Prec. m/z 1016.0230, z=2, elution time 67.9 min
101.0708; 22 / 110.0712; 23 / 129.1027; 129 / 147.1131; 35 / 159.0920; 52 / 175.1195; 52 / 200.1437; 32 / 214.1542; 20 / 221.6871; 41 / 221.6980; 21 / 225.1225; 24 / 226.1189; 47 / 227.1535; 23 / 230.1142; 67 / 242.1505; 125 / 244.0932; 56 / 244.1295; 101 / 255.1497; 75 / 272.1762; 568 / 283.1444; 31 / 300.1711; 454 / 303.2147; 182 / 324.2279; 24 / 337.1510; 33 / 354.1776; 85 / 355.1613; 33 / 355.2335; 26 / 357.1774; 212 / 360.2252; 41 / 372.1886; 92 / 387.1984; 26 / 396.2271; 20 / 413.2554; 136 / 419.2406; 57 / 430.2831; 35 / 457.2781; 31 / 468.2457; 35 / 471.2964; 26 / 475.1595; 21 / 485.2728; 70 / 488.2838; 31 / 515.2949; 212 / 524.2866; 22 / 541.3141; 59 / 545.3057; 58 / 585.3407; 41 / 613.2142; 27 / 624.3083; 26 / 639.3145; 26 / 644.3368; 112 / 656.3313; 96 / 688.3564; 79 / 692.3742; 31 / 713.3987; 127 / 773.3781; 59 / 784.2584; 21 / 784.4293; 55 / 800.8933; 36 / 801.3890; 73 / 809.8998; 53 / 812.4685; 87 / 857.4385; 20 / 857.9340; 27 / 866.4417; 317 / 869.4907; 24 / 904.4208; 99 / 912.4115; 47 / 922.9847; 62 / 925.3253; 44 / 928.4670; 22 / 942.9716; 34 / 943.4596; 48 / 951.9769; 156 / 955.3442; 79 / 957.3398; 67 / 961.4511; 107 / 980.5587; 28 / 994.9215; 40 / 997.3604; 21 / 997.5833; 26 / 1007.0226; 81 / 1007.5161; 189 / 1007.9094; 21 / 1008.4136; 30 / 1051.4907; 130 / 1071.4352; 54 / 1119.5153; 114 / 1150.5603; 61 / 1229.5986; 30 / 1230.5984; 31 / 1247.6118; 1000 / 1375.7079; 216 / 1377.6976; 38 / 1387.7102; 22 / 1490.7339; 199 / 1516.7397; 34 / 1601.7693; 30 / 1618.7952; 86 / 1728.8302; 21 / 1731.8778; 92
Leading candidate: WILQDKPVFMEEPDRK (0.99)
Modified residues: none | Calculated monoisotopic mass: 2030.0295 Da | Mass error: +0.9 ppm | Matched intensity: 71% | Bond coverage: 14 of 15 | Protein: Ral GTPase-activating protein subunit alpha-2 (RALGAPA2, Q2PPJ7) | Residues: 433-448 | Taxon: Homo sapiens | Observed mass: 2030.031 Da | Order not fixed by the main ion series: P13-D14
Matched peaks:
immonium Q: 101.07
y(1)-H2O: 129.10
y(1): 147.11
immonium W: 159.09
LQ-CO internal: 214.15
LQ internal: 242.15
QD internal: 244.09
DK internal: 244.13
a(2): 272.18
b(2): 300.17
y(2): 303.21
ILQ internal: 355.23
LQD internal: 357.18
QDK internal: 372.19
b(3): 413.26
LQDK internal: 485.27
y(4): 515.29
b(4)-NH3: 524.29
b(4): 541.31
y(10)^2: 624.31
b(5)-NH3: 639.31
y(5): 644.34
y(11)^2: 688.36
y(6): 773.38
b(6): 784.43
y(13)-H2O^2: 800.89
y(13)-NH3^2: 801.39
y(13)^2: 809.90
y(14)-H2O^2: 857.44
y(14)-NH3^2: 857.93
y(14)^2: 866.44
y(7): 904.42
y(15)^2: 922.98
b(15)^2: 942.97
b(8): 980.56
parent-H2O^2: 1007.02
parent-NH3^2: 1007.52
y(8): 1051.49
y(9): 1150.56
y(10)-H2O: 1229.60
y(10)-H2O 13C: 1230.60
y(10): 1247.61
y(11): 1375.71
b(11): 1387.71
y(12): 1490.73
b(12): 1516.74
y(13)-NH3: 1601.77
y(13): 1618.80
b(14): 1728.83
y(14): 1731.88

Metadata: Organism(s): Homo sapiens. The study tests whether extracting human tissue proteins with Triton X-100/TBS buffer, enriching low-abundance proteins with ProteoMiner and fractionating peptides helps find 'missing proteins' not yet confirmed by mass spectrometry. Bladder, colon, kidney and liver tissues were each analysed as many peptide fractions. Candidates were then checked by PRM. Experimental condition: material: bladder tissue; method: LC-MS/MS, Q Exactive HF. Enzyme used for proteolysis: trypsin. Fragmented using HCD.